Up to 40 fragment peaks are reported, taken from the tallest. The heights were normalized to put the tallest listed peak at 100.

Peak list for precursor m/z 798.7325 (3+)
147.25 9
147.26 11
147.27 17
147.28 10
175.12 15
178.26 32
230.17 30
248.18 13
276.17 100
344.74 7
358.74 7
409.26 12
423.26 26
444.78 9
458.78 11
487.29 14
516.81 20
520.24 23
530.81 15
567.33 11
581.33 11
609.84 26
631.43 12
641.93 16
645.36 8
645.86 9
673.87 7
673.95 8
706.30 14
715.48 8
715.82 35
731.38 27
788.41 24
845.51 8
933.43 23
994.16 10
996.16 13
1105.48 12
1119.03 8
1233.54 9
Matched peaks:
175.12  y1 +R
276.17  y2 +T
520.24  y4 +ED
706.30  y6 +AD
933.43  y8 +NL
1105.48  y10 +GD
1233.54  y12 +GA
358.74  b2 2+ +[TMT6plex]-K[TMT6plex]E
845.51  b3 +E
423.26  b3 2+
458.78  b4 2+ +A
487.29  b5 2+ +G
530.81  b6 2+ +S
581.33  b7 2+ +T
609.84  b8 2+ +G
645.36  b9 2+ +A
673.87  b10 2+ +G
731.38  b11 2+ +D
788.41  b12 2+ +N
230.17  intact tag
645.86  b9 2+ 13C
Interpretation: [TMT6plex]-K[TMT6plex]EEAGSTGAGDNLADEDTR, high
Mods: a TMT 6/10/11-plex tag on the N-terminus and a TMT 6/10/11-plex tag on K1
Molecular formula: C91[13C]8H162N26[15N]2O40
Theoretical neutral mass: 2393.1712 Da
Mass error: +1.9 ppm
Bonds covered: 15 of 18
Order not shown by the fragments: K1-E2, A14-D15, E16-D17

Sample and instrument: The biological material was derived from Cricetulus griseus. The study compares the proteomes of antibody-producing Chinese hamster lung (CHL-YN) cells, antibody-producing CHO-K1 cells and Chinese hamster lung tissue. The aim is to find which features of the fast-growing CHL-YN host come from the tissue and which are unique to the cell line. Biological triplicates of each group were TMT10plex-labelled, pooled and fractionated into 24 fractions, so each run holds all groups. Sample details: tmt channels: CHO-K1-IgG cells, CHL-YN-IgG cells, lung tissue (triplicates); fraction: 24. The proteins underwent trypsin digestion. How were the spectra acquired? On Orbitrap Fusion Lumos, using HCD.